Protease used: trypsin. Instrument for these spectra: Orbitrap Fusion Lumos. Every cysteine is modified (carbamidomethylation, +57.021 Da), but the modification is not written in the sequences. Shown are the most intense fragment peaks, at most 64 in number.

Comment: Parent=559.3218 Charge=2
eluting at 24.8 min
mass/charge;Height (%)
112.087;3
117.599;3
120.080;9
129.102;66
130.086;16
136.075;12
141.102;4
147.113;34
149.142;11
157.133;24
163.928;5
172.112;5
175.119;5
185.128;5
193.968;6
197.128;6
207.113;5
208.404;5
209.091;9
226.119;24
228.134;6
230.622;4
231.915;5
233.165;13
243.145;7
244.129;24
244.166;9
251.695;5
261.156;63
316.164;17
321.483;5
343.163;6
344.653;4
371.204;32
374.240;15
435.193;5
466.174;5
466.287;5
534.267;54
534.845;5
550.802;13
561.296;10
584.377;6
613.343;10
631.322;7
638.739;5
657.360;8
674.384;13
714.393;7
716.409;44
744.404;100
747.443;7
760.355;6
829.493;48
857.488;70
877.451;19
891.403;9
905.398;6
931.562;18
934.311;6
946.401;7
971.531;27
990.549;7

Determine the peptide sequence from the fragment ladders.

Precursor record: m/z 559.3218 | charge 2+ | neutral mass 1116.629 Da.

y ladder, starting at 19.018 for water plus a proton, read from the C-terminus:
y1 147.113: +128.095 = K
y2 261.156: +114.043 = N
y3 374.240: +113.084 = L/I
y5 584.377: +210.137 = a gap consistent with L/I + P
y6 747.443: +163.066 = Y
From the last y ion to the intact peptide (MH+): 370.19 = an unresolved gap

b series from the N-terminal end, starting value H+ (1.007):
b ion 371.204: +370.197 = an unresolved gap
b ion 534.267: +163.063 = Y
b ion 631.322: +97.055 = P
b ion 744.404: +113.082 = L/I
b ion 857.488: +113.084 = L/I
b ion 971.531: +114.043 = N
Between the last b ion and the whole peptide (MH+ - H2O): 128.09 = K

Combined: [gap 370.197]YPLLNK. These steps give only the mass of each gap. Read L as L or I.

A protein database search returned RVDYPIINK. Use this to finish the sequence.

RVD accounts for the 370.197 gap (calc. 370.196).
Total: 1116.629 Da calculated, 1116.629 Da from the precursor.

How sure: 99%
What each peak is:
  112.087 R-NH3 immonium
  129.102 y1-H2O
  130.086 y1-NH3
  136.075 Y immonium
  147.113 y1
  228.134 int IN
  243.145 y2-H2O
  244.129 y2-NH3
  244.166 y4²⁺
  261.156 y2
  316.164 b5²⁺
  371.204 b3
  374.240 y3
  534.267 b4
  584.377 y5
  631.322 b5
  716.409 a6
  744.404 b6
  747.443 y6
  829.493 a7
  857.488 b7
  971.531 b8